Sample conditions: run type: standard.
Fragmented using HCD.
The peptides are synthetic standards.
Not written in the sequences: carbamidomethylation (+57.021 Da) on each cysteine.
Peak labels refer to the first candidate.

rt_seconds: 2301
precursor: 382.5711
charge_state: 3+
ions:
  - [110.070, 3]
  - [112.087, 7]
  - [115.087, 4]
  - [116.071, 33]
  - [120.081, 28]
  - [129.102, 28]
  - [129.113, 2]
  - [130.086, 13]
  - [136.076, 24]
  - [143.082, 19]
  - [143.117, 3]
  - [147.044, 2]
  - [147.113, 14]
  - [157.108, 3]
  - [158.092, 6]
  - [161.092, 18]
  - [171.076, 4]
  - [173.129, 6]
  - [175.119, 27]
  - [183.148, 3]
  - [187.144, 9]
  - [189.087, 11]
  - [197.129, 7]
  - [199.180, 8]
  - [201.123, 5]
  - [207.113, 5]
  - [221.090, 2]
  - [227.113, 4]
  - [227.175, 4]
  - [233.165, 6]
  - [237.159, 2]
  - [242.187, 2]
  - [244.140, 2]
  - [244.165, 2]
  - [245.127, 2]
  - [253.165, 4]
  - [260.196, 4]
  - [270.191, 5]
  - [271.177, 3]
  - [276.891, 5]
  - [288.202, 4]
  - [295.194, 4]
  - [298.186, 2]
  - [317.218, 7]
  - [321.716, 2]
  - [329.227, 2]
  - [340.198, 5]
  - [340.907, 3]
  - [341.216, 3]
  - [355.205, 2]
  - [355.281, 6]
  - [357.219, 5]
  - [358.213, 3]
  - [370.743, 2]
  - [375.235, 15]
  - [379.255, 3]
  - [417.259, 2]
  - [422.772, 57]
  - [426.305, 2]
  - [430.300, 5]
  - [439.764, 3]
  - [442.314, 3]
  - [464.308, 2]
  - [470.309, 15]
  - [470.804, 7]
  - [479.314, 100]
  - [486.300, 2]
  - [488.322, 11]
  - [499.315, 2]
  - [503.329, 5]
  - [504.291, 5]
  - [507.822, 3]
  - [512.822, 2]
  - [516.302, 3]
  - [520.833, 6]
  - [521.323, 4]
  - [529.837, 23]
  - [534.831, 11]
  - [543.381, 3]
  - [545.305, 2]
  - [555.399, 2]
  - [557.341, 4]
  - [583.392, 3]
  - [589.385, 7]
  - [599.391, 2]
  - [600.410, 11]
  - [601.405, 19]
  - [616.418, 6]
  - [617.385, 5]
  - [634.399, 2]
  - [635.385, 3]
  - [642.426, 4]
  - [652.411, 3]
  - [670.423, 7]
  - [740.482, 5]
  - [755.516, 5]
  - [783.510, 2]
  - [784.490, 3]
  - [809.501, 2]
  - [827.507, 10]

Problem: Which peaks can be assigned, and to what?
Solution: 175.119 [y1] | 288.202 [y2] | 375.235 [y3] | 488.322 [y4] | 601.405 [y5] | 379.255 [y6^2] | 422.772 [y7^2] | 479.314 [y8^2] | 529.837 [y9^2] | 189.087 [b2] | 545.305 [b5] | 486.300 [b9^2] | 157.108 [y1-H2O] | 158.092 [y1-NH3] | 270.191 [y2-H2O] | 271.177 [y2-NH3] | 470.309 [y4-H2O] | 583.392 [y5-H2O] | 740.482 [y6-NH3] | 370.743 [y6-NH3^2] | 827.507 [y7-NH3] | 470.804 [y8-NH3^2] | 520.833 [y9-H2O^2] | 521.323 [y9-NH3^2] | 171.076 [b2-H2O] | 161.092 [a2] | 173.129 [internal LS-CO] | 199.180 [internal LL-CO] | 201.123 [internal LS] | 227.175 [internal LL] | 244.140 [internal SR] | 112.087 [immonium R-NH3] | 129.113 [immonium R]

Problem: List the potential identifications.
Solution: STLSRLLSIR
Certainty: high, 99%

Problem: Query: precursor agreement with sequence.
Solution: The calculated m/z comes out at 382.5715, for an error of -1.2 ppm.

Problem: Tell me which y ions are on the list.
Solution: y1, y2, y3, y4, y5, y6, y7, y8 and y9.